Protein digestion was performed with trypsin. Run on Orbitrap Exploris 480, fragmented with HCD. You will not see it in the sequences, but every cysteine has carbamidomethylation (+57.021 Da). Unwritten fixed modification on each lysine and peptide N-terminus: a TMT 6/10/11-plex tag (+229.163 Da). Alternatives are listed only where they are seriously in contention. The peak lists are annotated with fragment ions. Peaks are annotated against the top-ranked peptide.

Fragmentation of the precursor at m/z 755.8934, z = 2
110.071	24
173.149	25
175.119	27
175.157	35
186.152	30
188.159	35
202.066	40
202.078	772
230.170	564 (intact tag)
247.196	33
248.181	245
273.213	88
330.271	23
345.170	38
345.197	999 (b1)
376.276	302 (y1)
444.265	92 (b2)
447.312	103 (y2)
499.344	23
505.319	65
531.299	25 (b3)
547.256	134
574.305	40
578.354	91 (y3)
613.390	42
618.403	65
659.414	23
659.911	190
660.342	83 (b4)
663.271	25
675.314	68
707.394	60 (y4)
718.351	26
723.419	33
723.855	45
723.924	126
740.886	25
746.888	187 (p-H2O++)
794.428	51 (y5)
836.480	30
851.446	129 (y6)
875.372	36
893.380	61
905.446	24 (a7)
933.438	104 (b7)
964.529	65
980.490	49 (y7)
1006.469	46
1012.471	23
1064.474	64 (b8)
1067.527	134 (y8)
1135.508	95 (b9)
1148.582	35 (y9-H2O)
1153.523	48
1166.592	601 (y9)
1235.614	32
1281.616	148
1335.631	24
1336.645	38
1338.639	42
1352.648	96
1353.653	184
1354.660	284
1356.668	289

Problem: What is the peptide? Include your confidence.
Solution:
1) N(deam)VSEGSEMAK (99%)

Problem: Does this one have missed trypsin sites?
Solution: No missed cleavages.

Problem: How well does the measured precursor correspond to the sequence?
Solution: Theoretical m/z = 755.8948, thus error = -1.9 ppm.